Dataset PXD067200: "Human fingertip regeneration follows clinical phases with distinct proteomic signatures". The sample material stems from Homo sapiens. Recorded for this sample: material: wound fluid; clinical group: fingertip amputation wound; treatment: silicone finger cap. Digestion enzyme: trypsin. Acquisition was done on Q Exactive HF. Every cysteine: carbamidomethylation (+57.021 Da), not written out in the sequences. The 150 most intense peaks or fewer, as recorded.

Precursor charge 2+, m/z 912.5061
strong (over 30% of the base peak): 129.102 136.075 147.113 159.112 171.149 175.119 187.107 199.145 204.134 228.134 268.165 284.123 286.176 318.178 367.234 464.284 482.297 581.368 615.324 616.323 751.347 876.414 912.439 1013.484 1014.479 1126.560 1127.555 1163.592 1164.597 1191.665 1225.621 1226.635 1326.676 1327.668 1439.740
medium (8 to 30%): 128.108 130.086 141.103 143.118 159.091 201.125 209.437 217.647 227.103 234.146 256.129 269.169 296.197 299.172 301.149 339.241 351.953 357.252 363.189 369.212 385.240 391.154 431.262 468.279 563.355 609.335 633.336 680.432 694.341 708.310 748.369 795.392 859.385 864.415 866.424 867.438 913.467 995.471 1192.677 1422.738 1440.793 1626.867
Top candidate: VVSVLTVLHQDW[Oxidation]LNGK 90%
Mods: oxidation on W12; Chemical formula: C83H134N22O24; Explained intensity: 60%; Cleavages seen: 14 of 15; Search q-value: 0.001
Peak assignments: 129.10 y1-H2O, 130.09 y1-NH3, 147.11 y1, 159.09 W immonium, 171.15 a2, 187.11 y2-NH3, 199.15 b2, 201.13 internal-TV, 204.13 y2, 228.13 internal-LN, 268.17 b3-H2O, 269.17 b3-H2O isotope, 286.18 b3, 301.15 y3-NH3, 318.18 y3, 357.25 a4, 367.23 b4-H2O, 385.24 b4, 431.26 y4, 581.37 b6-H2O, 633.34 y5, 680.43 b7-H2O, 748.37 y6, 859.39 y7-NH3, 876.41 y7, 995.47 y8-H2O, 1013.48 y8, 1014.48 y8 isotope, 1126.56 y9, 1127.56 y9 isotope, 1191.67 b11, 1192.68 b11 isotope, 1225.62 y10, 1226.64 y10 isotope, 1326.68 y11, 1327.67 y11 isotope, 1422.74 y12-NH3, 1439.74 y12